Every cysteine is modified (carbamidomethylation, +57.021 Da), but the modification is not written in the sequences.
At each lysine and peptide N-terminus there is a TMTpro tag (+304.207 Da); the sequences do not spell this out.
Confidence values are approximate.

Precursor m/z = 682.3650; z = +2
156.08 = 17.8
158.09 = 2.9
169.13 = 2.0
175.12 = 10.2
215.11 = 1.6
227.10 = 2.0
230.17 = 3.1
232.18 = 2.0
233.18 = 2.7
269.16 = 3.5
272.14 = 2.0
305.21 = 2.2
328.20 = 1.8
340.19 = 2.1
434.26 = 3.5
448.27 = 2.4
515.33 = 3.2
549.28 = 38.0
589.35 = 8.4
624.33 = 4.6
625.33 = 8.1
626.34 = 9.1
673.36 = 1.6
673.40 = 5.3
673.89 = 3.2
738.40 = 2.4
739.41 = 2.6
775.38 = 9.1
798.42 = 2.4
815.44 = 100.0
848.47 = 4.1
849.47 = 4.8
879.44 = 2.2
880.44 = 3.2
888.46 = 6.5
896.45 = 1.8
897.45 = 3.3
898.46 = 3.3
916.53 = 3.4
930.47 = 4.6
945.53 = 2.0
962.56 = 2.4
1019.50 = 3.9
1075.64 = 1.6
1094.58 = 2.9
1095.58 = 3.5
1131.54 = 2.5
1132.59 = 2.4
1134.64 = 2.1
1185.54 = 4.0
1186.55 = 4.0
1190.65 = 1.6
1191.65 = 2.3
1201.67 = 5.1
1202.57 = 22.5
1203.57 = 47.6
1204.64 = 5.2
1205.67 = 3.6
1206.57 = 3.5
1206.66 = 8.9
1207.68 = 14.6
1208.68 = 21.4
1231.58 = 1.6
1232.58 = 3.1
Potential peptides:
#1 EDPELMLGR - secure
Mods: only the fixed ones
Elemental formula: C52[13C]7H99N13[15N]2O19S
Precursor error: +1.2 ppm
Explained intensity: 43%
Cleavages seen: 7 of 8
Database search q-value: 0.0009
Protein match: Serine/threonine-protein kinase mTOR (Mtor, Q9JLN9)
Protein positions: 1472-1480
Precursor neutral mass: 1362.715 Da
Ions assigned:
y1 175.12
y5 589.35
y7 815.44
y8 930.47
b1 434.26
b2 549.28
b4 775.38
b5 888.46
b6 1019.50
b7 1132.59
y1-NH3 158.09
y2-NH3 215.11
y3-NH3 328.20
y7-NH3 798.42
precursor-H2O^2 673.36
internal PE 227.10
internal PEL 340.19
whole tag 305.21

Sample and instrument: The sample material stems from Mus musculus. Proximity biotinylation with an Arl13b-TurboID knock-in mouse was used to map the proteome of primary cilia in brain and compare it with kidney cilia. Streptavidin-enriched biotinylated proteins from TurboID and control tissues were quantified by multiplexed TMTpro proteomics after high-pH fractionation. Conditions of this sample: extract: streptavidin-enriched biotinylated proteins; fraction: fraction 4. Digestion was done with trypsin. Dissociation method: HCD.